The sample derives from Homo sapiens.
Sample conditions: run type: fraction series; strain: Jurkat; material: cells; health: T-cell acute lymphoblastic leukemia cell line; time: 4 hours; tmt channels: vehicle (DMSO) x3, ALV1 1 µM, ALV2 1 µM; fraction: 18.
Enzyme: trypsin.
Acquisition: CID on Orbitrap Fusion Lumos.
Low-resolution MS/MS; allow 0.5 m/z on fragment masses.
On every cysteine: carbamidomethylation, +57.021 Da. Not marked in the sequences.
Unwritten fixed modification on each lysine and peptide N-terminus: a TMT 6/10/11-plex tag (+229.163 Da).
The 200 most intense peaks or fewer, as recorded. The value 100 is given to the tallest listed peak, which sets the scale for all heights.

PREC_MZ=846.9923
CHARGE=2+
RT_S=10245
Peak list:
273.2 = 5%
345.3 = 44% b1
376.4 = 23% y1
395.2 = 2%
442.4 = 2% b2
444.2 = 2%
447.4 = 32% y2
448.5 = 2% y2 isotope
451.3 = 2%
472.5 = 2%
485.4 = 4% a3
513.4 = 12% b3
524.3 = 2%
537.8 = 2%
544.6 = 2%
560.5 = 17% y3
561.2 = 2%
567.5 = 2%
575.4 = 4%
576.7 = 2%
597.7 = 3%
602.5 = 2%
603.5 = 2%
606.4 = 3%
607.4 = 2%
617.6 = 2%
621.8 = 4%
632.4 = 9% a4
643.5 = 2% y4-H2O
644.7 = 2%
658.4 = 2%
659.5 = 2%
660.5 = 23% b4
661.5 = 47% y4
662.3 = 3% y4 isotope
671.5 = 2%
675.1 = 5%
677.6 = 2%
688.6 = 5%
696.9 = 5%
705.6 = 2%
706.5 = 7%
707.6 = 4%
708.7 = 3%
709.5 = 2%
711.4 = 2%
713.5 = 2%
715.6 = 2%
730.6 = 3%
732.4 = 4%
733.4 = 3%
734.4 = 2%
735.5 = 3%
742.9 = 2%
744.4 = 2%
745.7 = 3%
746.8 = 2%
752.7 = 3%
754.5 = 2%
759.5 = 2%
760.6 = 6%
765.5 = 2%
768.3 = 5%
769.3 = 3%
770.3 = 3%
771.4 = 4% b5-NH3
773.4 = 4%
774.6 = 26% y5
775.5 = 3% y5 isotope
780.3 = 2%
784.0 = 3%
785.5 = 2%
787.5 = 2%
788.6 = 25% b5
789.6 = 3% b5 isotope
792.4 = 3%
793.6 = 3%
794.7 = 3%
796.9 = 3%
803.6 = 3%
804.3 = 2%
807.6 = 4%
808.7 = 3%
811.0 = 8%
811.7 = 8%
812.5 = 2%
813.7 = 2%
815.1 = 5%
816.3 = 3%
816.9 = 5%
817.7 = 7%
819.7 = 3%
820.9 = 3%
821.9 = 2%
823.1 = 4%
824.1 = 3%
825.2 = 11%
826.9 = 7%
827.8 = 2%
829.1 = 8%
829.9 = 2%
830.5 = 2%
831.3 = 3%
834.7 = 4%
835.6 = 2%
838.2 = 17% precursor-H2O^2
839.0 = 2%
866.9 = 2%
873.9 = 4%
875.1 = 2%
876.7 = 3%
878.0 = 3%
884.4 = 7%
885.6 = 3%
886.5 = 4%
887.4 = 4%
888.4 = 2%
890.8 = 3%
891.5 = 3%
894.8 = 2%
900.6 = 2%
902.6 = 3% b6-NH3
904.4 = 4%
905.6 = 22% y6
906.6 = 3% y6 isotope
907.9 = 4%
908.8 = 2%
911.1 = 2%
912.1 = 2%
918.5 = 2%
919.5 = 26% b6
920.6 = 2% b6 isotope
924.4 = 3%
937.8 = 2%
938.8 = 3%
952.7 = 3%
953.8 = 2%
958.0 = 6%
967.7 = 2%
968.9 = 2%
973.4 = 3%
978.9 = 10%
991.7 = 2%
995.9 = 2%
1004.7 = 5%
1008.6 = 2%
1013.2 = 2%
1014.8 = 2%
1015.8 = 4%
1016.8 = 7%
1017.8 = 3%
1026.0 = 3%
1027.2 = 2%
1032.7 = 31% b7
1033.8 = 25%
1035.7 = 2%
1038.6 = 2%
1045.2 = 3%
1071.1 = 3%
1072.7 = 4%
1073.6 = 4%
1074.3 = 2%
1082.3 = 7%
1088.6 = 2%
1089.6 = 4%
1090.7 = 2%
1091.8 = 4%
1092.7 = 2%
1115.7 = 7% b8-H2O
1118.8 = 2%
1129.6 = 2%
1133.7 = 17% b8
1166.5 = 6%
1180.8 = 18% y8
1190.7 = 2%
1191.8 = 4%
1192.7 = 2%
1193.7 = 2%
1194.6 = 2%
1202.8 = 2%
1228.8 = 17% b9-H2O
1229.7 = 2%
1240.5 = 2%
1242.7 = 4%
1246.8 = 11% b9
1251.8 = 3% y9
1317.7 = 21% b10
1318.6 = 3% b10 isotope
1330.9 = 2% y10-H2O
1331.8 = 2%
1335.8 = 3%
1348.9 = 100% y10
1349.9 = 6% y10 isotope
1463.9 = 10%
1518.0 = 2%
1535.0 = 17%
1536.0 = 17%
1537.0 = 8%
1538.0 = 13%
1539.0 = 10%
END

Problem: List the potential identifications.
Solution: {"DPAFQMITIAK": "very strong, 99%"}

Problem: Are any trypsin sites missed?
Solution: Missed cleavages: none.

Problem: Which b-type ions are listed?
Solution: b1, b2, b3, b4, b5, b6, b7, b8, b9 and b10.

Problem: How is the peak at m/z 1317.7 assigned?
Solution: For m/z 1317.7, the assignment is b10: the first 10 residues (DPAFQMITIA), charge 1+.

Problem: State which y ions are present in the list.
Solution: y1, y2, y3, y4, y5, y6, y8, y9 and y10.